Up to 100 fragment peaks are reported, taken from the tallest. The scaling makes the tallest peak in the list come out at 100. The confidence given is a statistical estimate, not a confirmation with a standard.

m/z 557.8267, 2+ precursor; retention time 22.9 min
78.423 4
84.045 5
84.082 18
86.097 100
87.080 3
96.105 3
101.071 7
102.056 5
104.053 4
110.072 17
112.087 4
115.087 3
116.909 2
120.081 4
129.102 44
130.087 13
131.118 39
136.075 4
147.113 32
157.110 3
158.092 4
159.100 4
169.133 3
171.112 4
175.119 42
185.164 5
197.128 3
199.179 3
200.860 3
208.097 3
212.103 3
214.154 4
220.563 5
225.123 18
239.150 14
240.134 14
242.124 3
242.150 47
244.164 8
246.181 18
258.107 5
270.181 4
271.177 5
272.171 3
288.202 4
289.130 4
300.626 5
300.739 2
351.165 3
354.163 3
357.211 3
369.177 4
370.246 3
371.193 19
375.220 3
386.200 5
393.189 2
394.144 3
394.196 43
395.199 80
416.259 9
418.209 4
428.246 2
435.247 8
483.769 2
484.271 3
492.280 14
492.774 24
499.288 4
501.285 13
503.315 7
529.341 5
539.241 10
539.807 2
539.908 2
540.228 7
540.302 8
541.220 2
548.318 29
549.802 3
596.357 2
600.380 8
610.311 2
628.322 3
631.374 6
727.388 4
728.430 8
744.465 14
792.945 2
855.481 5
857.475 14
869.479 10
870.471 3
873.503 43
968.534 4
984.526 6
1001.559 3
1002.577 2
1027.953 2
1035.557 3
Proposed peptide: LQEIQKEVK
Confidence: 99%
Precursor error: -0.5 ppm
Explained intensity: 50%
Bonds covered: 8 of 8
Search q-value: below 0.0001
From protein: BAG family molecular chaperone regulator 5 (BAG5, Q9UL15)
Protein positions: 13-21
Species: Homo sapiens
Peak labels:
- y1, 147.113
- y2, 246.181
- y3, 375.220
- y4, 503.315
- y5, 631.374
- y6, 744.465
- y7, 873.503
- y8, 1001.559
- y8^2, 501.285
- b2, 242.150
- b3, 371.193
- b4, 484.271
- b7, 869.479
- b7^2, 435.247
- b8, 968.534
- y1-18, 129.102
- y1-17, 130.087
- y3-18, 357.211
- y7-18, 855.481
- y7-18^2, 428.246
- y8-17, 984.526
- y8-18^2, 492.280
- y8-17^2, 492.774
- b2-17, 225.123
- b3-17, 354.163
- a2, 214.154
- int(QE), 258.107
- int(IQK), 370.246
- int(QKE), 386.200
- int(EIQK), 499.288
- imm. E-18, 84.045
- imm. K-17, 84.082
- imm. L/I, 86.097
- imm. Q, 101.071
- imm. E, 102.056

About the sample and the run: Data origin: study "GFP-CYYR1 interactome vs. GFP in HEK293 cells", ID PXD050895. The sample originates from Homo sapiens. Experimental condition: strain: HEK293; material: cell lysate; extract: GFP-Trap affinity pull-down. The digestion used trypsin. The measurements used Q Exactive HF-X as the mass spectrometer and HCD for fragmentation.